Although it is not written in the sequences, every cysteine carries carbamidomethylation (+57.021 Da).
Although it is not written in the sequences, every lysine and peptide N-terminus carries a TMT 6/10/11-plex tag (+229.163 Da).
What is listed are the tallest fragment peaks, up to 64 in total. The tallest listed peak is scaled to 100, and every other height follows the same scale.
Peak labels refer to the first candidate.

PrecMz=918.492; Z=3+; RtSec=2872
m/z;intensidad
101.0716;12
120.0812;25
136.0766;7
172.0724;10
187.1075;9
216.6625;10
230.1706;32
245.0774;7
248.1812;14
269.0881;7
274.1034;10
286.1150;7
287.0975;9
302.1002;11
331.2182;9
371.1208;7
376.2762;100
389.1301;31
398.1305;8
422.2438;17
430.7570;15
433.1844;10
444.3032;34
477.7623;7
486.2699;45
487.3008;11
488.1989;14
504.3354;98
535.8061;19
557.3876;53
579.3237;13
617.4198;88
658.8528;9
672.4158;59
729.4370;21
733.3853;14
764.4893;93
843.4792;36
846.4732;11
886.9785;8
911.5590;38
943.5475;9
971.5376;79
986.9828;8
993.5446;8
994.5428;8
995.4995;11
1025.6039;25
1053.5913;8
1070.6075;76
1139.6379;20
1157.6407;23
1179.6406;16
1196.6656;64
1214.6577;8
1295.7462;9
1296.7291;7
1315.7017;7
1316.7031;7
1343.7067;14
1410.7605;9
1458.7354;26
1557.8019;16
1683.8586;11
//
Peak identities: imm(Q) at 101.0716 | imm(F) at 120.0812 | internal-GN at 172.0724 | internal-VS at 187.1075 | tag ion at 230.1706 | internal-ED at 245.0774 | internal-SGE at 274.1034 | internal-GNN at 286.1150 | internal-DGN at 287.0975 | internal-GED at 302.1002 | b1 at 331.2182 | y1 at 376.2762 | internal-SGED at 389.1301 | internal-GNNF at 433.1844 | b2 at 444.3032 | y2 at 504.3354 | b3 at 557.3876 | y3 at 617.4198 | b4 at 672.4158 | b5 at 729.4370 | y4 at 764.4893 | b6 at 843.4792 | y5 at 911.5590 | a7 at 943.5475 | b7 at 971.5376 | y6 at 1025.6039 | b8 at 1070.6075 | y7 at 1139.6379 | b9 at 1157.6407 | y8-NH3 at 1179.6406 | y8 at 1196.6656 | b10 at 1214.6577 | y9 at 1295.7462 | a11 at 1315.7017 | a11 isotope at 1316.7031 | b11 at 1343.7067 | y10 at 1410.7605 | b12 at 1458.7354 | b13 at 1557.8019 | y13 at 1683.8586
Peptide: TIIDGNQVSGEDVGNNFFLQK [0.99]
Formula: C116[13C]8H195N29[15N]2O39
Share of listed intensity explained: 81%
Backbone bonds with an ion: 20 of 20
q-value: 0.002
Protein: NEDD8-activating enzyme E1 regulatory subunit (Nae1, Q9Z1A5)
Position in protein: 58-78
Organism: Rattus norvegicus

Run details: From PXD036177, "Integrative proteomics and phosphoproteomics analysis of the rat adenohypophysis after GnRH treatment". Material from Rattus norvegicus was analysed. Experimental condition: material: adenohypophysis; multiplexed conditions: negative control and GnRH (gonadorelin) treated. Protease for the digest: trypsin. Instrument: Q Exactive HF (fragmentation by HCD).